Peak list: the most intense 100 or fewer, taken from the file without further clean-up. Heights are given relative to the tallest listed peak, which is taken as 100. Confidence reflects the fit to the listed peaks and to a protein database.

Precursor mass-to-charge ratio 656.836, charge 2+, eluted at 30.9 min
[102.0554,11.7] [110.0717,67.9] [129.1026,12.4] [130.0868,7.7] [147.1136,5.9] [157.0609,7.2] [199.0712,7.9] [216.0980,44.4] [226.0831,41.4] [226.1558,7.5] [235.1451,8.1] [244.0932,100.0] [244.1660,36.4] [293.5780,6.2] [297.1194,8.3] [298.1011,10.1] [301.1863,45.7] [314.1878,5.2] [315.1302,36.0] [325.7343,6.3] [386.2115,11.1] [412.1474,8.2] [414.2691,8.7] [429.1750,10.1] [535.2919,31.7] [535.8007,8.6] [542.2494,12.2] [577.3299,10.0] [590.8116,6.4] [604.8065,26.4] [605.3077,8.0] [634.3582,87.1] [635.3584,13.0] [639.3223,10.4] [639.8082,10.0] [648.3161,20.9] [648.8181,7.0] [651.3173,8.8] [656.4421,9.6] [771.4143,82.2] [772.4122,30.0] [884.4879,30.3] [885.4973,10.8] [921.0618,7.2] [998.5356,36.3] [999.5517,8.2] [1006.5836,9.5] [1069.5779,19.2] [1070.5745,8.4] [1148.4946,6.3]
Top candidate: NEANLHGYIGPK
Confidence in the match: confident
Modifications: none; Formula: C58H89N17O18; Intensity explained: 85%; Taxon: Helicobacter pylori; Measured neutral mass: 1311.657 Da
Marked peaks: 102.0554 imm(E), 110.0717 imm(H), 129.1026 y1-18, 130.0868 y1-17, 147.1136 y1, 216.0980 a2, 226.0831 b2-18, 226.1558 y2-18, 244.0932 b2, 244.1660 y2, 297.1194 b3-18, 298.1011 b3-17, 301.1863 y3, 315.1302 b3, 386.2115 y7^2, 412.1474 b4-17, 414.2691 y4, 429.1750 b4, 535.2919 y10^2, 542.2494 b5, 577.3299 y5, 590.8116 y11-18^2, 634.3582 y6, 635.3584 y6 13C, 648.3161 parent-17^2, 648.8181 parent-17^2 13C, 771.4143 y7, 772.4122 y7 13C, 884.4879 y8, 885.4973 y8 13C, 998.5356 y9, 1069.5779 y10, 1070.5745 y10 13C

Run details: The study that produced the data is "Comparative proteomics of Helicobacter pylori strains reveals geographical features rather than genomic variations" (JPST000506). Conditions of this sample: organism: Helicobacter pylori. The proteins were cleaved with trypsin.